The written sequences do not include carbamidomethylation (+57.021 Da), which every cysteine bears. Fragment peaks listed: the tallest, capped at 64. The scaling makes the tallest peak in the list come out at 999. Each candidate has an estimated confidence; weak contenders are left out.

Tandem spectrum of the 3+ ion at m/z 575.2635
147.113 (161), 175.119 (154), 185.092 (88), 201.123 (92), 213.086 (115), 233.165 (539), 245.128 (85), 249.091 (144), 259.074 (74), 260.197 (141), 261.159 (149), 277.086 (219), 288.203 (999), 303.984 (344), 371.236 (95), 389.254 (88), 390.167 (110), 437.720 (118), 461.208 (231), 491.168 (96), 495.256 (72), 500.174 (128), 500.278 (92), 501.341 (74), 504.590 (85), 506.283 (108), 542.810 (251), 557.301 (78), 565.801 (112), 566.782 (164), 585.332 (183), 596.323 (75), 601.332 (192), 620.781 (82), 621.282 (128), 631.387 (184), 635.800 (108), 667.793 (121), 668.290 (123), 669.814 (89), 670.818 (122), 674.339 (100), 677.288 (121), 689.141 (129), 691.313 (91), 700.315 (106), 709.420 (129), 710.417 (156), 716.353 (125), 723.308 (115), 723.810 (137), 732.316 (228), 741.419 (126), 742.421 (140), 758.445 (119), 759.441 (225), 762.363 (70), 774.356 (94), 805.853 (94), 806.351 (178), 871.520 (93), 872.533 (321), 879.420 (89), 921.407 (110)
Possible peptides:
1. LFEGNM(ox)HYDTPDIR (99%)
Modifications: oxidation on M6 | Chemical formula: C75H110N20O25S | Monoisotopic mass: 1722.7672 Da | Mass error: +0.9 ppm | Share of listed intensity explained: 35% | Bonds covered: 9 of 13 | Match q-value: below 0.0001 | Observed mass: 1722.769 Da | Residues the ladder does not order: G4-H7, P11-D12
Labelled peaks: 175.12 -> y1, 288.20 -> y2, 500.28 -> y4, 601.33 -> y5, 716.35 -> y6, 879.42 -> y7, 667.79 -> y11^2, 732.32 -> y12^2, 805.85 -> y13^2, 261.16 -> b2, 700.32 -> y12-CH4SO^2, 723.31 -> y12-H2O^2, 723.81 -> y12-NH3^2, 233.17 -> a2, 668.29 -> y11^2 iso1, 806.35 -> y13^2 iso1
Probably mixed in: M(ox)ELQEIQLK, 2+, precursor 574.31. Ions: 147.11 -> y1, 260.20 -> y2, 277.09 -> b2, 390.17 -> b3, 501.34 -> y4, 758.45 -> y6, 871.52 -> y7

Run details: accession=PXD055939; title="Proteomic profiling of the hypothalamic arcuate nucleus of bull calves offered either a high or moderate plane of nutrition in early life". The sample is from Bos taurus. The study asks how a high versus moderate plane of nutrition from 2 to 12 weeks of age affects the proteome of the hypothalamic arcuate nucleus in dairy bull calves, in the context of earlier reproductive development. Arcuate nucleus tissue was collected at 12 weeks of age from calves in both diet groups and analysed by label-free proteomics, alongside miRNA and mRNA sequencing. Conditions of this sample: material: hypothalamic arcuate nucleus. Enzyme: trypsin. Which instrument and fragmentation? Q Exactive HF and HCD.